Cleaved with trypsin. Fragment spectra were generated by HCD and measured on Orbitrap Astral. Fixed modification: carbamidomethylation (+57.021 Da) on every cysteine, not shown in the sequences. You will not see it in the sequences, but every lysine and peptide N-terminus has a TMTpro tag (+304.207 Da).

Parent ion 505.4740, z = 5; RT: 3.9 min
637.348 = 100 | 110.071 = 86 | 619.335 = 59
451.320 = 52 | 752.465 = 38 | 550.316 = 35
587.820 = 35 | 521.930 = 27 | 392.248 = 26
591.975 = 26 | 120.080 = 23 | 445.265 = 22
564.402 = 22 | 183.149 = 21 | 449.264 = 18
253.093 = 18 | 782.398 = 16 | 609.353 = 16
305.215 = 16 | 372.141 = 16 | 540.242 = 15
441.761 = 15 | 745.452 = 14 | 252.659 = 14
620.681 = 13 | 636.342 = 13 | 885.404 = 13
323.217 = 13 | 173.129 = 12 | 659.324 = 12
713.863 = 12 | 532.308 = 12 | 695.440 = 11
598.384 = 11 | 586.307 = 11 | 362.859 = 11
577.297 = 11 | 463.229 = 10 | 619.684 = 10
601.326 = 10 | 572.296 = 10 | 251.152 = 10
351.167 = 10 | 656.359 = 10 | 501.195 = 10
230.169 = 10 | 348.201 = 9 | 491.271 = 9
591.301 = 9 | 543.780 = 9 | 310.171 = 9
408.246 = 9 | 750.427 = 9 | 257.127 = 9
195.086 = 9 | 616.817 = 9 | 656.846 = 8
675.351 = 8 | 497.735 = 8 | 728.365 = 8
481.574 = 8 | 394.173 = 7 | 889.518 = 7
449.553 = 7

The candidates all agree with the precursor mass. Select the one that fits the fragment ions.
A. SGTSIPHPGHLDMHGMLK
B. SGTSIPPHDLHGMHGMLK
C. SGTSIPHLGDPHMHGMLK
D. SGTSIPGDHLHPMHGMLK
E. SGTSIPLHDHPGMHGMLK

Option: E; peptide: SGTSIPLHDHPGMHGMLK. b and y ions matched in the spectrum: 13 for A, 13 for B, 14 for C, 13 for D and 19 for E.

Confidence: almost certain
Marked peaks: 110.071 [immonium H]; 195.086 [int. HG]; 251.152 [int. LH]; 253.093 [int. HD]; 305.215 [cleaved tag]; 348.201 [int. PLH]; 392.248 [b1]; 445.265 [y5^2]; 449.264 [b2]; 451.320 [y1]; 463.229 [int. PLHD]; 521.930 [y11^3]; 532.308 [b3-H2O]; 550.316 [b3]; 564.402 [y2]; 587.820 [y8^2]; 591.301 [b14^3]; 591.975 [y13^3]; 609.353 [a4]; 619.335 [b4-H2O]; 637.348 [b4]; 656.359 [y9^2]; 675.351 [b10^2]; 695.440 [y3]; 713.863 [y10^2]; 750.427 [b5]; 752.465 [y4]; 782.398 [y11^2]; 889.518 [y5]